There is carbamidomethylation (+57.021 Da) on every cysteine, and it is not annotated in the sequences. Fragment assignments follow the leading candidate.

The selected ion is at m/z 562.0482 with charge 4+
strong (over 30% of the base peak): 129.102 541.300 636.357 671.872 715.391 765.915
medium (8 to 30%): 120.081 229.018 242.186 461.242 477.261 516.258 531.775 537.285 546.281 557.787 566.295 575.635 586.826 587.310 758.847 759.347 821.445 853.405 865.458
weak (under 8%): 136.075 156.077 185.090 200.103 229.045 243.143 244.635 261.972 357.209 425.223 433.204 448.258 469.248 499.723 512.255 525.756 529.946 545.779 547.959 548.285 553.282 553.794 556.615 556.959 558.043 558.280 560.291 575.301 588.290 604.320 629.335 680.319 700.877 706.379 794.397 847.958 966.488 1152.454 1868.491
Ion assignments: 433.20 (y3), 537.29 (y8²⁺), 586.83 (y9²⁺), 636.36 (y10²⁺), 671.87 (y11²⁺), 448.26 (y11³⁺), 715.39 (y12²⁺), 477.26 (y12³⁺), 765.92 (y13²⁺), 865.46 (y15²⁺), 243.14 (b2), 516.26 (b4), 706.38 (y12-H2O²⁺), 821.45 (y14-NH3²⁺), 557.79 (prec-NH3⁴⁺), 558.04 (prec-NH3⁴⁺ iso1)
Likeliest peptide: KNCIAQTSAVVKNLREERE, probability 99%
Elemental formula: C92H161N31O32S
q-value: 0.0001
Protein's organism: Homo sapiens
Observed mass: 2244.164 Da

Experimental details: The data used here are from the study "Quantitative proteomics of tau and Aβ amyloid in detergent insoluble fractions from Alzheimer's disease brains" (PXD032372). The sample derives from Homo sapiens. 1% sarkosyl extraction of frontal cortex, 100,000g pellet, trypsin or Lys-N digestion, stable isotope labelled standards, label-free LC-MS/MS on Orbitrap. Conditions of this sample: material: frontal cortex; clinical group: Alzheimer's disease. The protease here was Lys-N. The fragmentation method was HCD, and the measurements were made on Orbitrap Eclipse.